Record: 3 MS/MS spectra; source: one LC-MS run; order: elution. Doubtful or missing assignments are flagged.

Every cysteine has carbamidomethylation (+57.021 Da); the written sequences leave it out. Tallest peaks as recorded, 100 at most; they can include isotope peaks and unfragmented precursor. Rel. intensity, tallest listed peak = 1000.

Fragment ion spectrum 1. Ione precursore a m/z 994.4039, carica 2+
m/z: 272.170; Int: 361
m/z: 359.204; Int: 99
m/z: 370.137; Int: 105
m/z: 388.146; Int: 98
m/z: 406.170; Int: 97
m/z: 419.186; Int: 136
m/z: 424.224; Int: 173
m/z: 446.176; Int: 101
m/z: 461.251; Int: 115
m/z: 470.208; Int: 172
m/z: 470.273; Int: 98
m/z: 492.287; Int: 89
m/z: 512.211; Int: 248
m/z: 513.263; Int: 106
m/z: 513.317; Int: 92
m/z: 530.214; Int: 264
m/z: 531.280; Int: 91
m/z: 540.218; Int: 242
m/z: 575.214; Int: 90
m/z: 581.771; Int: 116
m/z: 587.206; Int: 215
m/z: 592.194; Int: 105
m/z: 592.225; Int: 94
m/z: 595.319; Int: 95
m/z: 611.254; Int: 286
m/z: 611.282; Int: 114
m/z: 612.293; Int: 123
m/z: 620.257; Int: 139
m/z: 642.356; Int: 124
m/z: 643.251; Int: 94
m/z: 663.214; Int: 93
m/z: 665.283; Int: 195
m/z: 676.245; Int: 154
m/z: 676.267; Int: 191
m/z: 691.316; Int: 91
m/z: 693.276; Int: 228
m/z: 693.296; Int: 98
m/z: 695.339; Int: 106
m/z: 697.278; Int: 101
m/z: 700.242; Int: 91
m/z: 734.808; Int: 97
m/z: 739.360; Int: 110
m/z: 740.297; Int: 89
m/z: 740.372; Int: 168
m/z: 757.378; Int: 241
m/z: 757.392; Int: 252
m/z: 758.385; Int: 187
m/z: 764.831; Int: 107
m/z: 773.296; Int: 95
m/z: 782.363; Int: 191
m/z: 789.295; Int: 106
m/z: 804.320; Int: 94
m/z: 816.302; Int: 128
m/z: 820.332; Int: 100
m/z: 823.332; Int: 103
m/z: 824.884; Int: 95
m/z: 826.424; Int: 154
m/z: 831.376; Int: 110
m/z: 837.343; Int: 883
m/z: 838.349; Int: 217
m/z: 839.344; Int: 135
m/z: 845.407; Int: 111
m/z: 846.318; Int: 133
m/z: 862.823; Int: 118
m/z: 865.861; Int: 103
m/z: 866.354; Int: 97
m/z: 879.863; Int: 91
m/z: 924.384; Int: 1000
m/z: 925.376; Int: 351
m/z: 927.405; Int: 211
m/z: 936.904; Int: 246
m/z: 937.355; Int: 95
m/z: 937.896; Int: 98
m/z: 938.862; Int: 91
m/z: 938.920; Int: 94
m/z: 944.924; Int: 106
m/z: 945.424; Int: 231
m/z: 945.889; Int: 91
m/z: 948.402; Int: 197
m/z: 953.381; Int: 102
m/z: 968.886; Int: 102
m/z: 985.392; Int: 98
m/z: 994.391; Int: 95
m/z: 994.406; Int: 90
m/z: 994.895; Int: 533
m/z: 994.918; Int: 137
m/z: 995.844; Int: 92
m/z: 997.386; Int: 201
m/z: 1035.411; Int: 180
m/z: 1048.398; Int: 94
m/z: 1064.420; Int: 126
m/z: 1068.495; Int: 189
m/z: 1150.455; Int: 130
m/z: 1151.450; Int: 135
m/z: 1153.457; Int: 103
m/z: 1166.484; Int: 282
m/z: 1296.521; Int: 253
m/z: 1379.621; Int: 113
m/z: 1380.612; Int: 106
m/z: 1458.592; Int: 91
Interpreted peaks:
m/z 272.170: y2 +PR
m/z 540.218: y4 +TS[Phospho]
m/z 611.254: y5 +A
m/z 740.297: y6 +E
m/z 837.343: y7 +P
m/z 924.384: y8 +S
m/z 1166.484: y10 +NQ
m/z 1458.592: y12 +YE
m/z 879.863: y15^2 +DGQ
m/z 530.214: b6
m/z 693.276: b7 +Y
m/z 1064.420: b10 +ENQ
m/z 1151.450: b11 +S
m/z 739.360: y7-98
m/z 820.332: y7-17
m/z 1035.411: y9-17
m/z 1068.495: y10-98
m/z 512.211: b6-18
m/z 676.267: b7-17
m/z 804.320: b8-18
m/z 665.283: a7
m/z 945.424: prec-98^2
m/z 985.392: prec-18^2
m/z 994.406: prec^2
m/z 388.146: int. SDGQ
m/z 838.349: y7 isotope
Peptide matches:
  AASDGQYENQSPEATS[Phospho]PR	0.90
  AASDGQYENQSPEAT[Phospho]SPR	0.10
Species: Homo sapiens

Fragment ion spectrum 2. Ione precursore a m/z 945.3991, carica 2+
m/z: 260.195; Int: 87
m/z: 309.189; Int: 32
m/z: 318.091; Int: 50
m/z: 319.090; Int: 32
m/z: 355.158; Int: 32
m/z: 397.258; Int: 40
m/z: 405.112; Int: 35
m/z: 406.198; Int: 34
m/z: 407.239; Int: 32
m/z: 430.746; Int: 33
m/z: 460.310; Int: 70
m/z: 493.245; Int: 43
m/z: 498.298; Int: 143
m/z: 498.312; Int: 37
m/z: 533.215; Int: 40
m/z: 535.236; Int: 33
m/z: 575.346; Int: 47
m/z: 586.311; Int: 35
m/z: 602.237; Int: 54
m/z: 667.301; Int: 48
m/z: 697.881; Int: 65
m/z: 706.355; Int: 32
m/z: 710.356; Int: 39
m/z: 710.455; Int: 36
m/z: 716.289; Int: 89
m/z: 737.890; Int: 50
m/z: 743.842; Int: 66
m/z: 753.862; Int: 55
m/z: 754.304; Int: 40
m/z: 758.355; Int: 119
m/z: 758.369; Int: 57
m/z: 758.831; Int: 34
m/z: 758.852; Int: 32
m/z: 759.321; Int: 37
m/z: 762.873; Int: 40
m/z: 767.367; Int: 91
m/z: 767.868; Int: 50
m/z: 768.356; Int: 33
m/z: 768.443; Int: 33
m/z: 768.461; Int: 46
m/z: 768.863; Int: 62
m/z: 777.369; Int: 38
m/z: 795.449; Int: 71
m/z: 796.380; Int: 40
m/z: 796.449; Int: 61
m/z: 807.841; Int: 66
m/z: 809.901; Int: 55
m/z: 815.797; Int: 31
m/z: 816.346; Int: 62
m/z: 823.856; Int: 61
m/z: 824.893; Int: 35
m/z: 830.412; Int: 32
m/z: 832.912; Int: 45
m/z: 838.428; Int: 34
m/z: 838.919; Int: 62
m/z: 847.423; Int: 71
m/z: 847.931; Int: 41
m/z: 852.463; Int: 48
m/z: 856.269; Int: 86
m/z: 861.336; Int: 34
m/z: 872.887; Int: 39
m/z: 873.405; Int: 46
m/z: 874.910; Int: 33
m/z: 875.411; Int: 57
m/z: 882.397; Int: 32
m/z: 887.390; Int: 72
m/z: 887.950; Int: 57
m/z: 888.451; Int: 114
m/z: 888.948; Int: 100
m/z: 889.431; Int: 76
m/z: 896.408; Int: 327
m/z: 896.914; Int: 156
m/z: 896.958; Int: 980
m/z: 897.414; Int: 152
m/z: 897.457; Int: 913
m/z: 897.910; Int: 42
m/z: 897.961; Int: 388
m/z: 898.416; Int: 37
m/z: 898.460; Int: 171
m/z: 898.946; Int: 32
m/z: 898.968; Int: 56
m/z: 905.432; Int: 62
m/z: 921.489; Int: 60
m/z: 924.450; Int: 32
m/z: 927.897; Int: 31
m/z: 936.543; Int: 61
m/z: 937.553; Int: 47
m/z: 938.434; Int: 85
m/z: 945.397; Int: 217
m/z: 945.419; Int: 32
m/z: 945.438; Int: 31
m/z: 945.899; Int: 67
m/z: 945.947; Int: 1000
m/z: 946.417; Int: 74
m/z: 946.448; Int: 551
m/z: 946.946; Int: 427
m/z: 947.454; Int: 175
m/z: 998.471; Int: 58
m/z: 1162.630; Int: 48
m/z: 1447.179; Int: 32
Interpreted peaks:
m/z 260.195: y2 +LK
m/z 397.258: y3 +H
m/z 498.298: y4 +T
m/z 710.455: y6 +LV
m/z 936.543: y8 +PE
m/z 318.091: b3 +SDD
m/z 533.215: b5 +SK
m/z 815.797: b14^2
m/z 602.237: b6-98
m/z 856.269: b8-98
m/z 896.408: prec-98^2
m/z 945.397: prec^2
m/z 896.914: prec-98^2 isotope
m/z 897.414: prec-98^2 2nd isotope
m/z 897.910: prec-98^2 3rd isotope
m/z 937.553: y8 isotope
m/z 945.899: prec^2 isotope
Peptide matches:
  SDDSKS[Phospho]SS[Phospho]PELVTHLK	0.45
  SDDSKS[Phospho]S[Phospho]SPELVTHLK	0.20
  SDDSKSS[Phospho]S[Phospho]PELVTHLK	0.15
  SDDS[Phospho]KSSS[Phospho]PELVTHLK	0.05
Species: Homo sapiens

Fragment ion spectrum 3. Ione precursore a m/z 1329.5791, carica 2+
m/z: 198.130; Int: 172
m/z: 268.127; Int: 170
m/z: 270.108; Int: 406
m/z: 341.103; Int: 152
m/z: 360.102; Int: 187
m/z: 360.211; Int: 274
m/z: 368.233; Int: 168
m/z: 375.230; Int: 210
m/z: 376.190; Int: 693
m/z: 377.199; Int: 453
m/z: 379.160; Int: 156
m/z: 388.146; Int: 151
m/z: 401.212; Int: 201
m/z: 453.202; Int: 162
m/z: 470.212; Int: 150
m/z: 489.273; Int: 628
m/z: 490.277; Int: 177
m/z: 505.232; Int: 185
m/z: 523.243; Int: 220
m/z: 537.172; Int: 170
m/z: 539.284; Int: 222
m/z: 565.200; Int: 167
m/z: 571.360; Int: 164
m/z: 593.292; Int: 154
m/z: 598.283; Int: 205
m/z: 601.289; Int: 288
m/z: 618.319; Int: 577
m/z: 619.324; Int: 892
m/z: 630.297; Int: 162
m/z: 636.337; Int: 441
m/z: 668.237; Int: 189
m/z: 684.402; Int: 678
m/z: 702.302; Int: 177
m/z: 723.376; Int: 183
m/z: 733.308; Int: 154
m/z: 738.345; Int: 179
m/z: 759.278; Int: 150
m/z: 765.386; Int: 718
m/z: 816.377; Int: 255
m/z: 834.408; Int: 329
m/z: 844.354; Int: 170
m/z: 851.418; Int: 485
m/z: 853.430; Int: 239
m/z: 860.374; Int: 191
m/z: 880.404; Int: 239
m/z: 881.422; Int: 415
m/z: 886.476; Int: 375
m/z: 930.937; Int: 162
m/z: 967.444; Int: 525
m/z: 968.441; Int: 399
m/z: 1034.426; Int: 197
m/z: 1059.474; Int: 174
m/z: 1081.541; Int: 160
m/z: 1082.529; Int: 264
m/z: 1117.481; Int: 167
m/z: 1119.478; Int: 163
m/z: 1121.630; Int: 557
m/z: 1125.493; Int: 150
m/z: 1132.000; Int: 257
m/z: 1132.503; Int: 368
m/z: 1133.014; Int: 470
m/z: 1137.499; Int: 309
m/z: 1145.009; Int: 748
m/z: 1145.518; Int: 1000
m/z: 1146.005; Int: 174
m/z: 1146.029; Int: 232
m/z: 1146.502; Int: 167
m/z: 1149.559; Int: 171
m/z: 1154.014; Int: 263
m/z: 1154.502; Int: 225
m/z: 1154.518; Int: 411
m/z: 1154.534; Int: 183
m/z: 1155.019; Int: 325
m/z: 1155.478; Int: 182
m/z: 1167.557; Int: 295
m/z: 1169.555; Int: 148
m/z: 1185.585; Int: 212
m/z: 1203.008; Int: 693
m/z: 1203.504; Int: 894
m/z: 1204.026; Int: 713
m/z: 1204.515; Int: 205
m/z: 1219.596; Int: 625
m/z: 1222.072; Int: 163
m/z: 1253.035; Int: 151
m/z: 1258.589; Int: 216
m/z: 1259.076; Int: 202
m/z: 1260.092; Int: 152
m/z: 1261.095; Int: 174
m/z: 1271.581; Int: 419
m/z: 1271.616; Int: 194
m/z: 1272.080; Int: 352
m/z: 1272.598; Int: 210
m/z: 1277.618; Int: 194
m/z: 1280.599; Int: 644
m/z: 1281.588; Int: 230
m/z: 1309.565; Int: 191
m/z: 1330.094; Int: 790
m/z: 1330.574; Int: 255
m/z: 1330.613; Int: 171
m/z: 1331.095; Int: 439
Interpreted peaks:
m/z 376.190: y3 +SNR
m/z 489.273: y4 +I
m/z 618.319: y5 +E
m/z 765.386: y6 +F
m/z 880.404: y7 +D
m/z 967.444: y8 +S
m/z 1167.557: y10 +SL
m/z 1154.502: y20^2
m/z 1203.008: y21^2 +P
m/z 523.243: b6
m/z 636.337: b7 +L
m/z 723.376: b8 +S
m/z 851.418: b9 +Q
m/z 1119.478: b11 +TS[Phospho]
m/z 601.289: y5-17
m/z 1149.559: y10-18
m/z 1277.618: y11-18
m/z 1059.474: y18-18^2
m/z 1117.481: y19-17^2
m/z 1154.014: y21-98^2
m/z 505.232: b6-18
m/z 834.408: b9-17
m/z 1280.599: prec-98^2
m/z 270.108: int. PGD
m/z 598.283: int. PGDLSQ
m/z 490.277: y4 isotope
m/z 968.441: y8 isotope
m/z 1154.518: y21-98^2 isotope
m/z 1155.019: y21-98^2 2nd isotope
m/z 1203.504: y21^2 isotope
Peptide matches:
  GPVPGDLSQTS[Phospho]EDQSLSDFEISNR	0.75
  GPVPGDLSQT[Phospho]SEDQSLSDFEISNR	0.15
Species: Homo sapiens

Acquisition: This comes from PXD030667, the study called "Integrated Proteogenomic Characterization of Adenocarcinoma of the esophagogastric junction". The sample derives from Homo sapiens. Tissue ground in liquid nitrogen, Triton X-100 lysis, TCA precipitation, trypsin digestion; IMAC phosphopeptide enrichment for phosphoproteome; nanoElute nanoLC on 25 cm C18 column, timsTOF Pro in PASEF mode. Digestion of the proteins employed trypsin.